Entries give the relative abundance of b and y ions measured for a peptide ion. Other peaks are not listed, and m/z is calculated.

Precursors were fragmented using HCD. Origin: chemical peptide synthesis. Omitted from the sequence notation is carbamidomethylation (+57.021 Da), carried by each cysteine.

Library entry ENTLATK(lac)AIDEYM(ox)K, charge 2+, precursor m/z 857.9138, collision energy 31
147.113=0.85 y1
244.093=0.76 b2
294.148=0.94 y2
345.140=0.95 b3
443.205=0.08 y7++
457.212=0.59 y3
458.225=0.38 b4
529.262=0.21 b5
586.254=0.57 y4
685.847=0.11 y11++
701.281=0.95 y5
793.393=0.07 y13++
814.365=0.62 y6
885.402=0.80 y7
901.463=0.17 b8
1014.547=0.07 b9
1085.518=0.45 y8
1129.573=0.02 b10
1186.566=0.87 y9
1257.603=1.00 y10
1258.616=0.38 b11
1370.687=0.15 y11
1421.679=0.05 b12
1471.735=0.05 y12

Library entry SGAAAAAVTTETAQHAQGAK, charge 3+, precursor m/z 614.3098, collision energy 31
145.061=0.35 b2
147.113=0.65 y1
216.098=1.00 b3
218.150=0.10 y2
275.171=0.19 y3
287.135=0.22 b4
358.172=0.16 b5
403.230=0.12 y4
429.209=0.07 b6
456.238=0.05 y9++
474.267=0.28 y5
500.246=0.17 b7
571.283=0.06 y11++
611.326=0.15 y6
621.807=0.03 y12++
671.341=0.08 y13++
706.860=0.22 y14++
739.385=0.18 y7
742.379=0.01 y15++
810.422=0.12 y8
812.390=0.05 b18++
911.469=0.19 y9
1031.500=0.02 b12
1040.512=0.07 y10
1141.560=0.10 y11
1242.607=0.05 y12

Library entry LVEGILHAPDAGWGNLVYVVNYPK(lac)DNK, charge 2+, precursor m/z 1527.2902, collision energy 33
147.113=0.01 y1
213.160=0.04 b2
261.156=0.13 y2
376.183=0.15 y3
399.224=0.09 b4
512.308=0.12 b5
576.299=0.06 y4
625.392=0.07 b6
673.352=1.00 y5
762.451=0.26 b7
765.889=0.05 b15++
822.431=0.08 b16++
833.488=0.36 b8
836.415=0.24 y6
950.458=0.16 y7
953.497=0.02 b18++
1045.568=0.08 b10
1049.526=0.19 y8
1116.605=0.04 b11
1148.595=0.07 y9
1173.626=0.05 b12
1271.640=0.02 y22++
1311.658=0.09 y10
1359.706=0.05 b13
1416.727=0.03 b14
1530.770=0.05 b15
1643.854=0.07 b16
1694.875=0.02 y14
1742.922=0.06 b17
1905.986=0.04 b18

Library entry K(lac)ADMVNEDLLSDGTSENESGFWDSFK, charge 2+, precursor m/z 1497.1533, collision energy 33
272.160=0.10 b2
381.213=0.15 y3
387.187=1.00 b3
496.240=0.21 y4
518.228=0.14 b4
617.296=0.24 b5
682.320=0.24 y5
886.409=0.28 y7
973.441=0.35 y8
975.409=0.10 b8
1102.484=0.15 y9
1216.527=0.11 y10
1792.730=0.15 y16

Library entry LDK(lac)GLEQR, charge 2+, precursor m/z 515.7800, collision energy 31
175.119=0.27 y1
229.118=0.22 b2
300.174=0.05 b5++
303.178=0.31 y2
401.725=0.30 y6++
429.234=0.16 b3
432.220=0.27 y3
459.238=0.03 y7++
486.256=0.07 b4
545.304=0.15 y4
599.340=0.09 b5
602.326=1.00 y5
728.383=0.01 b6
802.442=0.41 y6
856.441=0.02 b7
917.469=0.42 y7

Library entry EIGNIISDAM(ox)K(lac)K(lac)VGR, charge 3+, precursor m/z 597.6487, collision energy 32
175.119=0.28 y1
232.140=1.00 y2
243.134=0.26 b2
266.166=0.06 y4++
331.209=0.91 y3
366.224=0.12 y5++
414.198=0.18 b4
439.742=0.12 y6++
475.260=0.15 y7++
527.282=0.20 b5
531.325=0.82 y4
532.774=0.03 y8++
576.290=0.12 y9++
630.811=0.01 b11++
632.832=0.09 y10++
640.366=0.05 b6
689.374=0.06 y11++
731.441=0.67 y5
774.906=0.01 y13++
780.403=0.01 b13++
842.425=0.03 b8
878.476=0.21 y6
913.463=0.03 b9
949.514=0.14 y7
1060.498=0.02 b10
1064.541=0.13 y8
1151.573=0.37 y9
1260.614=0.02 b11
1264.657=0.07 y10